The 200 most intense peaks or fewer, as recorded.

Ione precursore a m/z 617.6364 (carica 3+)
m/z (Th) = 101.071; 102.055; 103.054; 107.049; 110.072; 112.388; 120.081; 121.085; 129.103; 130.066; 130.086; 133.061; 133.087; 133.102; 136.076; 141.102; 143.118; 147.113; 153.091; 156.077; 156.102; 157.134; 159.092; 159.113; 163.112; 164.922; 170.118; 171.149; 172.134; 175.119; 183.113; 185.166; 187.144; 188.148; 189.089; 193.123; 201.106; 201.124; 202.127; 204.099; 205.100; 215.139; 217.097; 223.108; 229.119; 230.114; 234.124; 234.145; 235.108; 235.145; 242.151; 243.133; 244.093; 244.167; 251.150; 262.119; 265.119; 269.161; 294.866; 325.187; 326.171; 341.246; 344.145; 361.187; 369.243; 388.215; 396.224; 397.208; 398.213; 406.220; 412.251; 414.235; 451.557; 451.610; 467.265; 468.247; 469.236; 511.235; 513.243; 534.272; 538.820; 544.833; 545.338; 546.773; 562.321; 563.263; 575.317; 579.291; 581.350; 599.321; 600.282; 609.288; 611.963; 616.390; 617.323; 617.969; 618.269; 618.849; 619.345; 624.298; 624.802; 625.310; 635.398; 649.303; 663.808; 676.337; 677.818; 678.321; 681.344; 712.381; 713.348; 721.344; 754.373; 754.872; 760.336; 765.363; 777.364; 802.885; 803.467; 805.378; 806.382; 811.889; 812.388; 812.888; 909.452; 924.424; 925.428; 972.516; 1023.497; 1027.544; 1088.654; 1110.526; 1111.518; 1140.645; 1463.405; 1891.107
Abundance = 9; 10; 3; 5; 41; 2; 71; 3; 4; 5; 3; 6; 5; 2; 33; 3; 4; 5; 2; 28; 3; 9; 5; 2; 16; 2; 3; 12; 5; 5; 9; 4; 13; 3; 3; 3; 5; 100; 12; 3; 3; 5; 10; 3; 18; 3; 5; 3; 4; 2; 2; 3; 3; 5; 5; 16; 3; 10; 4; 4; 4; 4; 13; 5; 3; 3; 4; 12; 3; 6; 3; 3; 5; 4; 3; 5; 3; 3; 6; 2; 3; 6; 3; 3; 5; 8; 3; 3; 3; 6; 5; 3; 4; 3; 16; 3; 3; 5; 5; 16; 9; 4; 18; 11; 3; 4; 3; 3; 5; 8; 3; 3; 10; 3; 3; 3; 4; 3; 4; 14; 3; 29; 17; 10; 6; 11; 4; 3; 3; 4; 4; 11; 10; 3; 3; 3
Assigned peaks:
- Q immonium, 101.071
- H immonium, 110.072
- F immonium, 120.081
- F immonium 13C, 121.085
- y1+, 156.077
- a2+, 201.124
- a2+ 13C, 202.127
- b2+, 229.119
- internal QD, 244.093
- y2-H2O+, 251.150
- y2+, 269.161
- b3+, 344.145
- y3+, 406.220
- internal DFLH, 513.243
- y4+, 534.272
- y9-H2O++, 546.773
- y14+++, 579.291
- prec-NH3+++, 611.963
- y10++, 624.298
- y10++ 13C, 624.802
- y5+, 649.303
- y12++, 754.373
- y12++ 13C, 754.872
- y6-NH3+, 760.336
- y6+, 777.364
- y13-H2O++, 802.885
- y13++, 811.889
- y13++ 13C, 812.388
- y13++ 13C2, 812.888
- b8-H2O+, 909.452
- y7+, 924.424
- y7+ 13C, 925.428
- y8+, 1023.497
- y9+, 1110.526
Sequence: DLDFLHSVFQDQHLH
P(correct): 99%
Other contenders: none
Formula: C84H119N23O25
Protein match: Peripheral plasma membrane protein CASK (CASK, O14936)
Organism: Homo sapiens
Precursor neutral mass: 1849.887 Da
Order not shown by the fragments: F4-L5

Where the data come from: Sample species: Homo sapiens. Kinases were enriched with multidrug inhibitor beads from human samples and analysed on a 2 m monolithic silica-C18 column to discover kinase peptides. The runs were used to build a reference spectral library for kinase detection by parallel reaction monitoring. The sample: extract: multidrug inhibitor bead kinase enrichment; method: 2 m monolithic silica-C18 column, Q Exactive. Fragmented by HCD.